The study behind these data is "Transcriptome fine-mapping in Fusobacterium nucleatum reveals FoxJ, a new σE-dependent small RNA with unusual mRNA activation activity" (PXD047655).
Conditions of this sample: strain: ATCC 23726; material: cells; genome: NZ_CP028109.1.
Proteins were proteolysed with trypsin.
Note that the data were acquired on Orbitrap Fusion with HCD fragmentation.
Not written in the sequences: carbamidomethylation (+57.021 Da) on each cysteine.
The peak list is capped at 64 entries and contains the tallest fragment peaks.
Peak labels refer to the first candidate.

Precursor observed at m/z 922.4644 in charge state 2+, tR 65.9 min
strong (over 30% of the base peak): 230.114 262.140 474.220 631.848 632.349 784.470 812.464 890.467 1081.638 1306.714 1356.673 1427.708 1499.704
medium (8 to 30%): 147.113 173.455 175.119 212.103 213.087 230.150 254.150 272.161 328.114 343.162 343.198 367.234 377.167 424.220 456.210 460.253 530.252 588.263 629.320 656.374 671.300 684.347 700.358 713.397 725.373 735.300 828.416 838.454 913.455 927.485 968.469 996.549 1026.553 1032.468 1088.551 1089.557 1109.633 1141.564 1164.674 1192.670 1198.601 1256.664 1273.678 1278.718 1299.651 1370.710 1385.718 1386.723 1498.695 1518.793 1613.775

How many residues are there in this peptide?
17 residues in total.

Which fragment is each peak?
- y1, 147.113
- y2, 262.140
- y3, 377.167
- y4, 474.220
- y5, 588.263
- y6, 735.300
- y9, 1032.468
- b3, 272.161
- b6, 656.374
- b7, 713.397
- b8, 812.464
- b10, 996.549
- b11, 1109.633
- b12, 1256.664
- b13, 1370.710
- y4-H2O, 456.210
- y6-CH4SO, 671.300
- y9-CH4SO, 968.469
- b3-H2O, 254.150
- b4-H2O, 367.234
- b12-CH4SO, 1192.670
- b13-CH4SO, 1306.714
- b15-CH4SO, 1518.793
- a8, 784.470
- a11, 1081.638
- precursor-CH4SO++, 890.467
- precursor-H2O++, 913.455
- internal PDD, 328.114

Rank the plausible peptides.
GTIIRDGVPSIM(+15.99)NPDDK, 99%
Probably mixed in: TKGEAGTGDVVQAVSHMR/2 at m/z 921.96, with y1 175.119, b2 230.150, y4 530.252, y5 629.320, y6 700.358, y7 828.416, y8 927.485, y9 1026.553, y11 1198.601, y12 1299.651, y13 1356.673, y14 1427.708, y16 1613.775